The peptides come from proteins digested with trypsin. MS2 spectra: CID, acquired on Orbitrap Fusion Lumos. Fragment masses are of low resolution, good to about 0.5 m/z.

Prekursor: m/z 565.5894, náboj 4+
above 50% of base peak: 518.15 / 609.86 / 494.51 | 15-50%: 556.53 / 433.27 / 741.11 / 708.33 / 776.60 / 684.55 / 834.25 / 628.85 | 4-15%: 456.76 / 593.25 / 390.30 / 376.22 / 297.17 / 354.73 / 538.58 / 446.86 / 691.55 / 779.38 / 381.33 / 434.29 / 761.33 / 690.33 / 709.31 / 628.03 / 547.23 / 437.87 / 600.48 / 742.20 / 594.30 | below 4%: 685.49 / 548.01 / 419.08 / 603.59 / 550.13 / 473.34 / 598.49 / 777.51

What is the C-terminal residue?
K, lysine.

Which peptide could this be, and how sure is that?
DK(+229.16)PLK(+229.16)DVIIADC(+57.02)GK(+229.16) (confidence 99%)

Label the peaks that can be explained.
{"297.17": "y3^2", "354.73": "y4^2", "376.22": "y1", "390.30": "y5^2", "433.27": "y2", "434.29": "y2 iso1", "446.86": "y6^2", "456.76": "b8^3", "473.34": "b2", "494.51": "b9^3 or y7-H2O^2", "518.15": "b10^3", "556.53": "b11^3", "593.25": "y3", "594.30": "y3 iso1", "609.86": "b12^3", "628.03": "b7^2", "628.85": "b13^3", "684.55": "b8^2", "690.33": "y4-H2O", "708.33": "y4", "709.31": "y4 iso1", "741.11": "b9^2", "761.33": "y5-H2O", "776.60": "b10^2", "779.38": "y5", "834.25": "b11^2"}

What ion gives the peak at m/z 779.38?
What appears at m/z 779.38 is y5, namely the last 5 residues (ADCGK), charge 1+.